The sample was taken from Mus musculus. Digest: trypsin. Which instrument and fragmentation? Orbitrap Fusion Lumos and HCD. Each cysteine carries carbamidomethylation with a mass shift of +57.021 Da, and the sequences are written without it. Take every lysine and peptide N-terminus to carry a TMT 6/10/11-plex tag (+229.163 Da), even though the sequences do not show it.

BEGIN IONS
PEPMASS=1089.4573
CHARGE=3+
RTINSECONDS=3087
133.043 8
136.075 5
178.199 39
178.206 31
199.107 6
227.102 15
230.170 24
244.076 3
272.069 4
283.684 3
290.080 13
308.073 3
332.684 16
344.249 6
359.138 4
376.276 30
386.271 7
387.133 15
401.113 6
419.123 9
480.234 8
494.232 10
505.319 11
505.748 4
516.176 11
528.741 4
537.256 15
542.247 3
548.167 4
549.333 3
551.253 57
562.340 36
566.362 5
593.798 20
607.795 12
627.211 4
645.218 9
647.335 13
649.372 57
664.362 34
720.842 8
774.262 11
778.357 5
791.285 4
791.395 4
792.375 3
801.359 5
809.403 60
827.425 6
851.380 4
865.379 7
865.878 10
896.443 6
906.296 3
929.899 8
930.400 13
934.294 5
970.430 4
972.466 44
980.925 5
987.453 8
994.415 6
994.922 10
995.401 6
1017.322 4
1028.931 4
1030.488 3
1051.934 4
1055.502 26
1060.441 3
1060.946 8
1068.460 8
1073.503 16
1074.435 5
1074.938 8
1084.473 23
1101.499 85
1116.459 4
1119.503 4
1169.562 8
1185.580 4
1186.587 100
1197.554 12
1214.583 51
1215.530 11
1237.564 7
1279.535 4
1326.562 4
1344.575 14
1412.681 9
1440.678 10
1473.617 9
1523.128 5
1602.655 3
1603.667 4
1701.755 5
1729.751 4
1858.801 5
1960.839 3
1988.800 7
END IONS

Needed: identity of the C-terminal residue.
Lysine, i.e. K.

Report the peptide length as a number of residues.
21 amino acid residues.

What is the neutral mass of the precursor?
Using (m/z − 1.00728) × 3, the mass is 3265.350 Da.

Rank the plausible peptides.
RYDYCNIPECEEECM(+15.99)YCSGEK
Match probability: 99%

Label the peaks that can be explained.
376.276 y1; 505.319 y2; 562.340 y3; 649.372 y4; 809.403 y5; 972.466 y6; 1119.503 y7; 1279.535 y8; 386.271 b1; 549.333 b2; 664.362 b3; 332.684 b3^2; 827.425 b4; 987.453 b5; 494.232 b5^2; 1101.499 b6; 551.253 b6^2; 1214.583 b7; 607.795 b7^2; 1440.678 b9; 720.842 b9^2; 1729.751 b11; 865.379 b11^2; 1858.801 b12; 929.899 b12^2; 994.415 b13^2; 1074.435 b14^2; 791.395 y5-18; 792.375 y5-17; 1055.502 y7-64; 1215.530 y8-64; 1344.575 y9-64; 1473.617 y10-64; 1602.655 y11-64; 1988.800 y14-64; 647.335 b3-17; 970.430 b5-17; 1084.473 b6-17; 542.247 b6-18^2; 1197.554 b7-17; 1073.503 a6; 1186.587 a7; 1412.681 a9; 1701.755 a11; 199.107 internal PE-28; 227.102 internal PE; 272.069 internal EC-18; 290.080 internal EC; 308.073 internal CM(+15.99); 387.133 internal PEC; 401.113 internal ECE-18; 419.123 internal ECE; 516.176 internal PECE; 548.167 internal ECEE; 645.218 internal PECEE; 774.262 internal PECEEE; 133.043 immonium C(cam); 136.075 immonium Y; 230.170 tag ion; 865.878 b11^2+i; 930.400 b12^2+i; 994.922 b13^2+i; 1074.938 b14^2+i; 1603.667 y11-64+i